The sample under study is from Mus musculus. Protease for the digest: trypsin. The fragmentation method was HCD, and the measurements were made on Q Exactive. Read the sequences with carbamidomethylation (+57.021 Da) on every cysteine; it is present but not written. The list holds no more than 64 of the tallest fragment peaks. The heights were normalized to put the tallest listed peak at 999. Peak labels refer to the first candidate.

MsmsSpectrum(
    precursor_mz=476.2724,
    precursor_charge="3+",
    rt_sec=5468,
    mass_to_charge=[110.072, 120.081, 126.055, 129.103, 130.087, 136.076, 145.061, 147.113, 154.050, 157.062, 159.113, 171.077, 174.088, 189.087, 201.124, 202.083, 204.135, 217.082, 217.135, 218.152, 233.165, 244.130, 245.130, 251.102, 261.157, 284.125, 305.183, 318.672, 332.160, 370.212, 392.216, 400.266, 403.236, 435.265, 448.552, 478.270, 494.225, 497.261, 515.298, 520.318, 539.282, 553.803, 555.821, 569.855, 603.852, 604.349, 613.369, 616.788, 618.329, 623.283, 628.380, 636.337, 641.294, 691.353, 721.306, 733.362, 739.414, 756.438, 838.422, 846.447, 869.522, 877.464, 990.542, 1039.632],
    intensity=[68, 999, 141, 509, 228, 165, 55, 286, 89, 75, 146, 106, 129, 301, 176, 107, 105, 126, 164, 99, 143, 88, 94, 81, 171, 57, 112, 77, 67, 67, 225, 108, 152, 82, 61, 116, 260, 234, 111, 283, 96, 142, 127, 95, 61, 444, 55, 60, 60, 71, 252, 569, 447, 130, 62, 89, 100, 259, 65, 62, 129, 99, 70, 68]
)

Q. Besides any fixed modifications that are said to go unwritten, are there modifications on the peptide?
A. Yes. Modification(s): deamidation on N10.

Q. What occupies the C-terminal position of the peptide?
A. Lysine, K.

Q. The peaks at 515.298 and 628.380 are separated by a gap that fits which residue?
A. The gap amounts to 113.082; the matching residue is leucine or isoleucine (L/I) at residue mass 113.084.

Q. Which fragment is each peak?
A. 147.113: y1; 400.266: y3; 515.298: y4; 628.380: y5; 756.438: y6; 869.522: y7; 435.265: y7²⁺; 1039.632: y9; 520.318: y9²⁺; 569.855: y10²⁺; 613.369: y11²⁺; 202.083: b2; 129.103: y1-H2O; 130.087: y1-NH3; 739.414: y6-NH3; 370.212: y6-NH3²⁺; 174.088: a2; 244.130: SVG internal

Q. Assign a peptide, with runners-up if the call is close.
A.
#1 NSSVGLIQLN(+0.98)RPK (high)

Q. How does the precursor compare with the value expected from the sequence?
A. The m/z calculates to 476.2719, so the error is +1.0 ppm.

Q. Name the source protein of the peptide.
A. Enoyl-CoA hydratase, mitochondrial (Echs1, Q8BH95), residues 44 to 56 (other genes whose proteins hold it: 1).

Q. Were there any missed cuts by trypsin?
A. Zero missed sites.

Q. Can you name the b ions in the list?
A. b2.